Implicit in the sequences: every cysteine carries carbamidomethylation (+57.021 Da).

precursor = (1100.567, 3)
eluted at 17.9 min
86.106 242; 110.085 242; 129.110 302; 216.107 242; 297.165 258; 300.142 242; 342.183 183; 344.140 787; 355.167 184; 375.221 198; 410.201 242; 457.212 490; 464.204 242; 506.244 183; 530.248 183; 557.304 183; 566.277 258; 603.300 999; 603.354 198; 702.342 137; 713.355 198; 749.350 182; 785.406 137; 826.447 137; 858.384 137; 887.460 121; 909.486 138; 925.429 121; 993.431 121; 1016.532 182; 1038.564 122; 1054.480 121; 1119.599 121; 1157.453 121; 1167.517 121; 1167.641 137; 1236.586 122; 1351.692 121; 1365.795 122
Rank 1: GLGNLFSLVHESQKPISYLSIGQEVPMDLK
Chance of being right: 0.60
Ions assigned:
y3: 375.221
y5: 603.300
y9: 1016.532
b4: 342.183
b10: 1038.564
b11: 1167.641
b8-NH3: 785.406
EVPM internal: 457.212

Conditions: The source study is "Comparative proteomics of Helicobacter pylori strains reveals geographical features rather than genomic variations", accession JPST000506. Recorded for this sample: organism: Helicobacter pylori. Protein cleavage by trypsin.